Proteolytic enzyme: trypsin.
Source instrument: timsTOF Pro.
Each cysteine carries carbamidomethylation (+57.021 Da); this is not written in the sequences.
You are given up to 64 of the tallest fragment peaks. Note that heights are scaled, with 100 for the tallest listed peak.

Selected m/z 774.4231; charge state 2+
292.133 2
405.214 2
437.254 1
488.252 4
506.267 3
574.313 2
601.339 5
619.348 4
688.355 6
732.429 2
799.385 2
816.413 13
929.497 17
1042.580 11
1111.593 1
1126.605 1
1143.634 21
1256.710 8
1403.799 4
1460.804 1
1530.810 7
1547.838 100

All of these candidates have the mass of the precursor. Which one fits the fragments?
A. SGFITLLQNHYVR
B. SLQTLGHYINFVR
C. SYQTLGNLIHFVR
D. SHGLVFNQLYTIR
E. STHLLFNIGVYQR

A, sequence SGFITLLQNHYVR.

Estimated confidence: secure
Identified fragments:
292.133,b3
405.214,b4
437.254,y3
488.252,b5-H2O
506.267,b5
574.313,y4
601.339,b6-H2O
619.348,b6
688.355,y5
732.429,b7
799.385,y6-NH3
816.413,y6
929.497,y7
1042.580,y8
1111.593,b10
1126.605,y9-NH3
1143.634,y9
1256.710,y10
1403.799,y11
1460.804,y12
1547.838,parent